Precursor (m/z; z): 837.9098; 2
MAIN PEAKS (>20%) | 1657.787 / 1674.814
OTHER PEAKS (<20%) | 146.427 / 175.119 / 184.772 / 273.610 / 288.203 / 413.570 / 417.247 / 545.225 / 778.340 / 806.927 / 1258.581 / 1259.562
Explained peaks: y1 175.119; y2 288.203; y3 417.247; b10 1258.581; parent 1674.814
Sequence: QIDEERMQLDELR - strong, 90%
Mods: none
Molecular formula: C68H115N21O26S
Error: +0.5 ppm
Share of listed intensity explained: 72%
Backbone bonds with an ion: 3 of 12
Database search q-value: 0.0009
Protein match: Uncharacterized protein (NVIE_007860, A0A060HI81)
Position in protein: 51-63
Species: Nitrososphaera viennensis
Neutral mass: 1673.805 Da
Order not shown by the fragments: Q1-D10

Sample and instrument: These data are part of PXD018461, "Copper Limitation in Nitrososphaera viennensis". Sample from Nitrososphaera viennensis EN76. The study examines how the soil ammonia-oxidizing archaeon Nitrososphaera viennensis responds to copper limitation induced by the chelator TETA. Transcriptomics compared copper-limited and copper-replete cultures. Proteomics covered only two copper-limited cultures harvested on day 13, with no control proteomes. Sample conditions: strain: EN76; material: cells; treatment: copper limitation (TETA chelator); time: 13 days; extract: TRIzol protein extract. The enzyme used for digestion was trypsin. Tandem mass spectra were obtained on Q Exactive Plus. Fragment peaks have been charge-reduced to 1+ wherever their charge could be determined.